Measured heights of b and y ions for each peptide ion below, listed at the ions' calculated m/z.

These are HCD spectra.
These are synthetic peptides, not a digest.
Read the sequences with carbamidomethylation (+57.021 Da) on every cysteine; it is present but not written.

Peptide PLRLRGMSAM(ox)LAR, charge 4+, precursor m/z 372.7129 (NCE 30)
175.119[400] "y1"
180.124[13] "y3^2"
211.144[14] "b2"
246.156[581] "y2"
253.641[11] "y4^2"
275.502[61] "b7^3"
289.160[8] "y5^2"
304.513[35] "b8^3"
318.719[17] "b5^2"
328.192[12] "b9^3"
347.230[17] "b6^2"
359.240[686] "y3"
367.245[12] "b3"
412.750[70] "b7^2"
456.266[554] "b8^2"
464.264[12] "y12^3"
491.784[999] "b9^2"
506.276[63] "y4"
565.302[120] "b10^2"
911.524[16] "b8"

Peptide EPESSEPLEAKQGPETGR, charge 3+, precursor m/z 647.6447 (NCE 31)
175.119[57] "y1"
227.103[77] "b2"
333.188[54] "y3"
472.251[120] "y9^2"
536.773[91] "y10^2"
616.305[232] "y6"
641.841[999] "y12^2"
706.362[162] "y13^2"
744.363[132] "y7"
749.878[318] "y14^2"
793.394[393] "y15^2"
857.916[176] "y16^2"
943.496[81] "y9"

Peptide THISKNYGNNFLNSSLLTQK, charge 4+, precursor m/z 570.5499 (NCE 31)
147.113[456] "y1"
239.114[589] "b2"
275.171[101] "y2"
352.198[349] "b3"
376.219[694] "y3"
489.303[746] "y4"
508.251[103] "b9^2"
565.273[999] "b10^2"
602.387[441] "y5"
638.807[721] "b11^2"
689.419[378] "y6"
695.349[225] "b12^2"
776.451[302] "y7"
890.494[459] "y8"

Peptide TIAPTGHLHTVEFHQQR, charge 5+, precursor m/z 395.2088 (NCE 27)
175.119[287] "y1"
215.139[313] "b2"
284.651[205] "y4^2"
303.178[131] "y2"
358.185[479] "y5^2"
394.532[192] "y9^3"
431.236[434] "y3"
432.227[116] "y10^3"
472.241[185] "y7^2"
477.913[310] "y11^3"
496.920[255] "y12^3"
522.765[189] "y8^2"
530.603[999] "y13^3"
557.286[169] "b15^3"
562.953[484] "y14^3"
568.295[196] "y4"
591.294[259] "y9^2"
647.836[204] "y10^2"
715.363[184] "y5"
716.366[113] "y11^2"
744.876[95] "y12^2"
795.400[229] "y13^2"
844.406[134] "y6"
943.474[124] "y7"

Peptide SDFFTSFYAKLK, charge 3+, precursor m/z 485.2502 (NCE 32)
147.113[250] "y1"
203.066[963] "b2"
230.168[12] "y4^2"
260.197[314] "y2"
311.700[75] "y5^2"
350.135[248] "b3"
385.234[170] "y6^2"
388.292[381] "y3"
428.750[169] "y7^2"
459.329[704] "y4"
479.274[393] "y8^2"
497.203[25] "b4"
552.808[308] "y9^2"
598.251[18] "b5"
622.392[999] "y5"
626.342[85] "y10^2"
683.856[34] "y11^2"
685.283[11] "b6"
769.461[618] "y6"
856.493[900] "y7"
957.540[906] "y8"
1104.609[141] "y9"

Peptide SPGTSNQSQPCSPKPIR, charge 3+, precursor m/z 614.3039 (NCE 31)
175.119[176] "y1"
185.092[388] "b2"
242.114[196] "b3"
305.705[128] "y5^2"
343.161[248] "b4"
349.221[72] "y6^2"
385.256[238] "y3"
430.193[61] "b5"
477.763[999] "y8^2"
541.792[55] "y9^2"
610.404[384] "y5"
649.338[145] "y11^2"
672.295[146] "b7"
697.436[221] "y6"
706.359[353] "y12^2"
749.875[641] "y13^2"
759.327[61] "b8"
800.399[247] "y14^2"
828.910[664] "y15^2"
887.385[140] "b9"
954.519[943] "y8"
1169.609[78] "y10"

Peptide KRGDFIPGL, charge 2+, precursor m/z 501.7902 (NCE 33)
132.102[43] "y1"
189.123[34] "y2"
285.203[15] "b2"
286.176[999] "y3"
302.664[10] "b5^2"
342.225[3] "b3"
359.206[24] "b6^2"
399.260[7] "y4"
407.732[21] "b7^2"
436.243[11] "b8^2"
457.252[113] "b4"
604.320[316] "b5"
717.404[802] "b6"
871.478[54] "b8"
874.478[6] "y8"

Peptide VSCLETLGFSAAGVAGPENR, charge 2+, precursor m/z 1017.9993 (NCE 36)
175.119[235] "y1"
187.108[31] "b2"
289.162[249] "y2"
347.138[100] "b3"
460.222[31] "b4"
515.257[123] "y4"
572.279[335] "y5"
643.316[331] "y6"
742.384[44] "y7"
799.406[269] "y8"
870.443[219] "y9"
941.480[219] "y10"
1028.512[547] "y11"
1175.580[309] "y12"
1232.602[999] "y13"
1345.686[311] "y14"
1446.734[292] "y15"
1575.776[142] "y16"

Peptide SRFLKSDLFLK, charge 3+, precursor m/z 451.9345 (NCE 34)
147.113[592] "y1"
244.140[325] "b2"
260.197[420] "y2"
316.698[14] "b5^2"
360.214[180] "b6^2"
361.708[18] "y6^2"
391.209[594] "b3"
407.265[279] "y3"
417.727[389] "b7^2"
425.755[24] "y7^2"
474.269[230] "b8^2"
504.293[999] "b4"
520.349[255] "y4"
547.803[83] "b9^2"
632.388[472] "b5"
635.376[213] "y5"
719.420[49] "b6"
722.408[517] "y6"
834.447[294] "b7"
850.503[61] "y7"
947.531[113] "b8"
1094.599[70] "b9"

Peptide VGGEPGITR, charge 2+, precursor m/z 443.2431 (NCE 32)
157.097[155] "b2"
175.119[56] "y1"
214.119[192] "b3"
223.640[1] "y4^2"
272.166[206] "y5^2"
276.167[45] "y2"
343.161[54] "b4"
389.251[14] "y3"
440.214[2] "b5"
446.272[86] "y4"
497.235[1] "b6"
543.325[999] "y5"
610.320[1] "b7"
672.367[20] "y6"
711.367[8] "b8"
729.389[175] "y7"
786.410[502] "y8"

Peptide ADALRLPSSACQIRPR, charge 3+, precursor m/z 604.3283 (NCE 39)
175.119[570] "y1"
187.071[363] "b2"
258.108[386] "b3"
271.182[84] "y4^2"
272.172[455] "y2"
335.211[39] "y5^2"
371.193[62] "b4"
428.273[74] "y3"
450.745[57] "y7^2"
456.251[58] "b9^2"
494.261[83] "y8^2"
527.294[322] "b5"
537.777[61] "y9^2"
541.357[35] "y4"
586.304[999] "y10^2"
640.378[183] "b6"
642.846[432] "y11^2"
669.415[84] "y5"
692.356[61] "b13^2"
770.407[83] "b14^2"
824.462[99] "b8"
829.446[72] "y6"
900.483[49] "y7"
911.495[197] "b9"
982.532[149] "b10"
987.515[38] "y8"
1142.562[39] "b11"

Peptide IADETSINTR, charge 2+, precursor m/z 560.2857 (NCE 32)
175.119[57] "y1"
185.128[473] "b2"
276.167[51] "y2"
295.666[3] "y5^2"
300.155[228] "b3"
346.190[10] "y6^2"
390.210[156] "y3"
410.712[2] "y7^2"
429.198[32] "b4"
503.294[139] "y4"
503.744[3] "y9^2"
530.246[9] "b5"
590.326[441] "y5"
617.278[5] "b6"
691.373[566] "y6"
820.416[310] "y7"
935.443[999] "y8"
945.452[6] "b9"
1006.480[558] "y9"